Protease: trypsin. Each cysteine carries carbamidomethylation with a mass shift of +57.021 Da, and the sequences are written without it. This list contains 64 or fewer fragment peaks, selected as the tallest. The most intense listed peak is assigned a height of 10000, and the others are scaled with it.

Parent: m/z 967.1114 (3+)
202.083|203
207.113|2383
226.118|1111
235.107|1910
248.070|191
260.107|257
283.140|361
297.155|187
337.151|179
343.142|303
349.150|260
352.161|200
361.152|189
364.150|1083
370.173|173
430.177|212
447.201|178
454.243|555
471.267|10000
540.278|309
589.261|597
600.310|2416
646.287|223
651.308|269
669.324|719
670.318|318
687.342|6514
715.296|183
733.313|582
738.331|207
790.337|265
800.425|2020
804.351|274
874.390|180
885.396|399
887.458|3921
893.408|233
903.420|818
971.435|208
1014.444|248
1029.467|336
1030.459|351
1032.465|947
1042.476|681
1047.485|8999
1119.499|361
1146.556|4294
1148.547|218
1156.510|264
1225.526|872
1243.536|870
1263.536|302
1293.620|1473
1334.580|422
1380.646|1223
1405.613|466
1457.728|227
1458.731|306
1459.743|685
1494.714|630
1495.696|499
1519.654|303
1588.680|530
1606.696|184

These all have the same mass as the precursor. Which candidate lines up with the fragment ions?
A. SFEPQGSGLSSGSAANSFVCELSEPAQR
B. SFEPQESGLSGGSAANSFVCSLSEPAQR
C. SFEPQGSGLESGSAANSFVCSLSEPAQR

C fits best. Series b and y, matched ions: 11 for A, 19 for B and 24 for C.

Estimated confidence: confident
Fragment matches:
- 202.083: int. NS
- 207.113: a2
- 226.118: int. PQ
- 235.107: b2
- 248.070: int. CS
- 260.107: int. VC
- 283.140: int. PQG
- 297.155: int. PAQ
- 343.142: int. CSL-H2O
- 349.150: int. NSF
- 361.152: int. CSL
- 364.150: b3
- 370.173: int. PQGS
- 454.243: y4-NH3
- 471.267: y4
- 540.278: int. PQGSGL
- 589.261: b5
- 600.310: y5
- 646.287: b6
- 669.324: y6-H2O
- 670.318: y6-NH3
- 687.342: y6
- 715.296: b7-H2O
- 733.313: b7
- 790.337: b8
- 800.425: y7
- 887.458: y8
- 903.420: b9
- 1014.444: b10-H2O
- 1029.467: y9-H2O
- 1030.459: y9-NH3
- 1032.465: b10
- 1047.485: y9
- 1119.499: b11
- 1146.556: y10
- 1263.536: b13
- 1293.620: y11
- 1334.580: b14
- 1380.646: y12
- 1405.613: b15
- 1494.714: y13
- 1519.654: b16
- 1588.680: b17-H2O
- 1606.696: b17